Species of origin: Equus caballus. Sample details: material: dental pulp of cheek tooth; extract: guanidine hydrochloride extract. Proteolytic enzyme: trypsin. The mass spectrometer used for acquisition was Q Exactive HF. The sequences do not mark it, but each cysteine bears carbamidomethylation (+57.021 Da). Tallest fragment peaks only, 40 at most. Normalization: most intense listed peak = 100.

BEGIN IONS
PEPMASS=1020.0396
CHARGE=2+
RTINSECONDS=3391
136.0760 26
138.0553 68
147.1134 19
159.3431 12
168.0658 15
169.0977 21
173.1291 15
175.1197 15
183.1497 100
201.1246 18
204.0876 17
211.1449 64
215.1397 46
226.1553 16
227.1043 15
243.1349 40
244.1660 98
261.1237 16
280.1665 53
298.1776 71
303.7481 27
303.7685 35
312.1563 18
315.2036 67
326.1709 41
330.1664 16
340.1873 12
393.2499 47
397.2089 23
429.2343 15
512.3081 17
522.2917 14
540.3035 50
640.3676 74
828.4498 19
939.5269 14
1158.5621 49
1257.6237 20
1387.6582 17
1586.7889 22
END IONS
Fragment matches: 147.11 y1; 244.17 y2; 315.20 y3; 640.37 y6; 828.45 y8; 1158.56 y11; 1257.62 y12; 1586.79 y15; 243.13 b2; 340.19 b3; 540.30 b5; 226.16 y2-H2O; 298.18 y3-NH3; 522.29 b5-H2O; 215.14 a2; 512.31 a5; 169.10 internal AP; 173.13 internal IS-CO; 183.15 internal IP-CO; 201.12 internal IS; 211.14 internal IP; 227.10 internal PE; 312.16 internal SLE-H2O; 326.17 internal PEV; 330.17 internal SLE; 397.21 internal PEVA; 429.23 internal SLEV
First choice: EIPISLEVSQDSTPEVAPK, 0.99
Chemical formula: C89H147N21O33
Calculated monoisotopic mass: 2038.0470 Da
Error: +8.6 ppm
Bond coverage: 11 of 18
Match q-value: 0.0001
From protein: Synemin (SYNM, A0A9L0S1K2)
Species: Equus caballus
Neutral mass: 2038.065 Da
Residues the ladder does not order: E1-I2, L6-E7, S9-D11, S12-T13, P14-V16